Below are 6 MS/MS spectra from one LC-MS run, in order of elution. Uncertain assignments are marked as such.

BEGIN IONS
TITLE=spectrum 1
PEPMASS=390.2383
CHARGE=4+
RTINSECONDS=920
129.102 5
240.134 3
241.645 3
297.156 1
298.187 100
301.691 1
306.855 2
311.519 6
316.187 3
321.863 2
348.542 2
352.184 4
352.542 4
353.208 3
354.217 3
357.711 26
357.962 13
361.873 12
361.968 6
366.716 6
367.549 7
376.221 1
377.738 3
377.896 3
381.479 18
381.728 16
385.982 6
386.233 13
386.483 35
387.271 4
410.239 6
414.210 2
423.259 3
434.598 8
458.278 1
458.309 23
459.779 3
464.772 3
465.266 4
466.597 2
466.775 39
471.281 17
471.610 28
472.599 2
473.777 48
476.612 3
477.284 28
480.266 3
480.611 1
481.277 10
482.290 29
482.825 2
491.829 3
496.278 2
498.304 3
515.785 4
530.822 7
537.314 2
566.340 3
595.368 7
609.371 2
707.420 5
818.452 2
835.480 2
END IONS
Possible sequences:
1. KQGLAKSIHHARVL (very strong)
Ion assignments:
m/z 240.134: b2-NH3
m/z 297.156: b3-NH3
m/z 298.187: y5++
m/z 311.519: y8+++
m/z 321.863: b9+++
m/z 354.217: y9+++
m/z 366.716: y6++
m/z 367.549: b10+++
m/z 377.896: y10+++
m/z 385.982: precursor-NH3++++
m/z 387.271: y3
m/z 410.239: b4-NH3
m/z 423.259: y7++
m/z 434.598: y12+++
m/z 458.309: y4
m/z 466.775: y8++
m/z 473.777: b9-NH3++
m/z 477.284: y13+++
m/z 481.277: b5-NH3
m/z 482.290: b9++
m/z 498.304: b5
m/z 530.822: y9++
m/z 566.340: y10++
m/z 595.368: y5
m/z 609.371: b6-NH3

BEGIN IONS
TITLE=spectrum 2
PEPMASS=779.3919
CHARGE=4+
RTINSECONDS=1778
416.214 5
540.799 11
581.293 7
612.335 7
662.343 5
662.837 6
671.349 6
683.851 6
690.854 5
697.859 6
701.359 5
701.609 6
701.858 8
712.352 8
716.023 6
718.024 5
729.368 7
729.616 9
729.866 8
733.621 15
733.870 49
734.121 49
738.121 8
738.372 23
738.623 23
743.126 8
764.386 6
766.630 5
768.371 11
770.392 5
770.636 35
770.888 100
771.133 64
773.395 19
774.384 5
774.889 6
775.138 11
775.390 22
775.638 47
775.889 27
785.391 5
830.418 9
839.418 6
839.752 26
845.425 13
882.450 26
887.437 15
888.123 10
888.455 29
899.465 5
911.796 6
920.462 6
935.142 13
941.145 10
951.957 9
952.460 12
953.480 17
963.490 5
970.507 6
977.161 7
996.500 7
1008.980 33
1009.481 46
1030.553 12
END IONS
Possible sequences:
1. QGAVGRTTQAKNENNPSGQGRWPVKSAEF (strong)
Ion assignments:
m/z 416.214: internal-KSAE
m/z 540.799: b11-H2O++
m/z 581.293: y5
m/z 612.335: internal-PVKSAE
m/z 662.837: b13-NH3++
m/z 671.349: b13++
m/z 718.024: b21+++
m/z 764.386: y14-H2O++
m/z 773.395: y14++
m/z 774.889: precursor-H2O++++
m/z 775.138: precursor-NH3++++
m/z 775.390: precursor-NH3++++ isotope
m/z 775.638: precursor-NH3++++ 2nd isotope
m/z 775.889: precursor-NH3++++ 3rd isotope
m/z 785.391: b15++
m/z 830.418: y15++
m/z 845.425: b24+++
m/z 882.450: b9-NH3
m/z 887.437: y16++
m/z 888.123: b25+++
m/z 888.455: b25+++ isotope
m/z 899.465: b9
m/z 920.462: y25+++
m/z 951.957: y17++
m/z 952.460: y17++ isotope
m/z 953.480: y26+++
m/z 963.490: y8
m/z 970.507: b10
m/z 977.161: y27+++
m/z 1008.980: y18++
m/z 1009.481: y18++ isotope

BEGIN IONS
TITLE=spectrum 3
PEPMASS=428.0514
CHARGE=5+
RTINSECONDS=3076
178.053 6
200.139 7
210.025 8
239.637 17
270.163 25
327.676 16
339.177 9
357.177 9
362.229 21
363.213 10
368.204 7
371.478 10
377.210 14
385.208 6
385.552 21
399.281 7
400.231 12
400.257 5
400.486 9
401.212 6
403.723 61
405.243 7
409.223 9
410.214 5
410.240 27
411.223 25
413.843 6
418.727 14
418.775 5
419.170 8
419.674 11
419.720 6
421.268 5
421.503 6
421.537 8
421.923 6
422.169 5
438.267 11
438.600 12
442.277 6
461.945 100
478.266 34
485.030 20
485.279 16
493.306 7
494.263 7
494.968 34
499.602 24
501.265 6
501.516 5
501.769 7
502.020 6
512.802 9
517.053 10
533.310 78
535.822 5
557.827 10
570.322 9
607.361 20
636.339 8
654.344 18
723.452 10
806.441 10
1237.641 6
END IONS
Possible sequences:
1. AKLPEDVAVVEHPPRRLPL (strong)
Ion assignments:
m/z 200.139: b2
m/z 270.163: b5++
m/z 327.676: b6++
m/z 368.204: b7-H2O++
m/z 377.210: b7++
m/z 385.208: internal-DVAV
m/z 403.723: b8-H2O++
m/z 405.243: y10+++
m/z 413.843: y18^5
m/z 438.267: y11+++
m/z 438.600: y11+++ isotope
m/z 461.945: y12+++
m/z 493.306: y8++
m/z 494.968: y13+++
m/z 533.310: y14+++
m/z 557.827: y9++
m/z 607.361: y10++
m/z 636.339: b6-H2O
m/z 654.344: b6
m/z 806.441: b8-H2O

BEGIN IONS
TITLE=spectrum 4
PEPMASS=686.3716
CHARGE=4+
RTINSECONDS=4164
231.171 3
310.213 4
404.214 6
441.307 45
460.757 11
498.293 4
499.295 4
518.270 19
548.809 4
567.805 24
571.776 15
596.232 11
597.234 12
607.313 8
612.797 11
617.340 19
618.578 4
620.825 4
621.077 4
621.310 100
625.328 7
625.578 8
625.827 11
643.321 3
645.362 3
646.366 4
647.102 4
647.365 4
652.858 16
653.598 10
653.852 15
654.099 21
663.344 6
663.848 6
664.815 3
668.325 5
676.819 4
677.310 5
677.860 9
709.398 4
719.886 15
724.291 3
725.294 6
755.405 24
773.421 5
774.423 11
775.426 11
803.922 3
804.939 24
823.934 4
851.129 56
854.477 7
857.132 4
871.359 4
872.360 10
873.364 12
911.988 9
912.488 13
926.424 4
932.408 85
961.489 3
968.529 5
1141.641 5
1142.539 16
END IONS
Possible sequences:
1. HGRQNTLLDVVAINDSGGVKQASHLL (strong)
Ion assignments:
m/z 404.214: b7++
m/z 460.757: b8++
m/z 518.270: b9++
m/z 548.809: y11++
m/z 567.805: b10++
m/z 617.340: b11++
m/z 652.858: b12++
m/z 663.344: y13++
m/z 663.848: y13++ isotope
m/z 677.310: b6-NH3
m/z 709.398: b13++
m/z 719.886: y14++
m/z 755.405: y15++
m/z 804.939: y16++
m/z 823.934: b15++
m/z 854.477: y17++
m/z 911.988: y18++
m/z 912.488: y18++ isotope
m/z 968.529: y19++

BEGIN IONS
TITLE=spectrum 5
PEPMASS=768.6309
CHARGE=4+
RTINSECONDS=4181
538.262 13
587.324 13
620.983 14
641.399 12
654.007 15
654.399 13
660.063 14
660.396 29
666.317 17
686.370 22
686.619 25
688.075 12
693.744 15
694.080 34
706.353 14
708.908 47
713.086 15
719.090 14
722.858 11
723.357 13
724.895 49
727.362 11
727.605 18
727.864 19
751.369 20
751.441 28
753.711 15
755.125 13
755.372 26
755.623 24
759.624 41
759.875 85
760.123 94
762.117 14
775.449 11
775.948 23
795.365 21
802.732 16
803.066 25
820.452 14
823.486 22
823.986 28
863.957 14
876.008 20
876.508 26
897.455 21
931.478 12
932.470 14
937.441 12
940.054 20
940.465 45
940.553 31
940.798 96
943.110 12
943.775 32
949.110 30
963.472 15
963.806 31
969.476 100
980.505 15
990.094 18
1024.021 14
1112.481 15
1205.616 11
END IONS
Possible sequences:
1. IIAMKEALETDELM[+15.9949]QKVSTEEQRESF (weak)
2. IIAM[+15.9949]KEALETDELMQKVSTEEQRESF (weak)
Ion assignments, assuming the first:
m/z 538.262: y4
m/z 620.983: b16+++
m/z 654.007: b17+++
m/z 666.317: y5
m/z 795.365: y6
m/z 802.732: b21+++
m/z 803.066: b21+++ isotope
m/z 897.455: b23+++
m/z 940.465: b24+++
m/z 940.798: b24+++ isotope
m/z 949.110: y24+++
m/z 969.476: b25+++
m/z 980.505: b17++
m/z 1024.021: b18++
m/z 1112.481: y9

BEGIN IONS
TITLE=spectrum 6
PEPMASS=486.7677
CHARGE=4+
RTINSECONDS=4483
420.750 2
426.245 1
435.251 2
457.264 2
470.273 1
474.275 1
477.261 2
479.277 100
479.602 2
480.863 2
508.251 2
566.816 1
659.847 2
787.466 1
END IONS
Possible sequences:
1. ARIDAVDANAIRAVADRF (weak)
Ion assignments:
m/z 474.275: y8++
m/z 479.602: b14+++
m/z 508.251: y4
m/z 566.816: y10++
m/z 659.847: y12++

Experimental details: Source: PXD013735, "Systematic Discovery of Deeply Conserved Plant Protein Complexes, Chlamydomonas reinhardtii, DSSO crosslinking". The biological source of the sample is Chlamydomonas reinhardtii. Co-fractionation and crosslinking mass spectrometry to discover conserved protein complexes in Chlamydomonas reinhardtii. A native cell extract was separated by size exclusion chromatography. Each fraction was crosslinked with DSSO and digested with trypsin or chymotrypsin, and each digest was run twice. Experimental condition: run type: fraction series; strain: UTEX 90; material: whole-cell native extract; treatment: DSSO crosslinking (0.5 mM, 1 hour); extract: size exclusion chromatography fraction of native extract; fraction: SEC fraction 15. The digestion used chymotrypsin. Note that the data were acquired on Orbitrap Fusion Lumos with CID fragmentation.